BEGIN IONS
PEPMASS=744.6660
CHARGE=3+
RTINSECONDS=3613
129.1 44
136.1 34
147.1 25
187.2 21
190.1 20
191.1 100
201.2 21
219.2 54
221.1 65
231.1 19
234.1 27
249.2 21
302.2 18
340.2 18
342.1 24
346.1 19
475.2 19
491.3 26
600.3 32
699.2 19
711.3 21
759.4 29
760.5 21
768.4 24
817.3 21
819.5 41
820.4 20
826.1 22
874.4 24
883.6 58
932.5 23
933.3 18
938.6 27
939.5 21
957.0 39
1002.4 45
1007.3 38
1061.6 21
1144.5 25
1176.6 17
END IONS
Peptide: AFTFDDDEDDELSQLKESK [99%]
Molecular formula: C95H142N22O40; Calculated mass: 2230.9754 Da; Precursor error: +0.4 ppm; Backbone bonds with an ion: 13 of 18; From protein: Spermatogenesis-defective protein 39 homolog (XELAEV_18039484mg, A0A974C7X0)
Peak assignments:
ion	m/z
a2	191.1
y15^2+	883.6
b2	219.2
y1-H2O	129.1
y7	819.5
y16^2+	957.0
y17^2+	1007.3
y13-H2O^2+	759.4
y2	234.1
y4	491.3
y1	147.1
y15-H2O^2+	874.4
y13^2+	768.4
y8	932.5
y14^2+	826.1
y9	1061.6
b2-H2O	201.2
y12^2+	711.3
y7 iso1	820.4
y3-NH3	346.1
b3-H2O	302.2
y10	1176.6

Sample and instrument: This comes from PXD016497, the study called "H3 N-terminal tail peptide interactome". Sample source (organism): Xenopus laevis. Peptides were generated by digestion with trypsin. MS2 spectra: HCD, acquired on Orbitrap Fusion. MS2 resolution: low (0.5 m/z tolerance).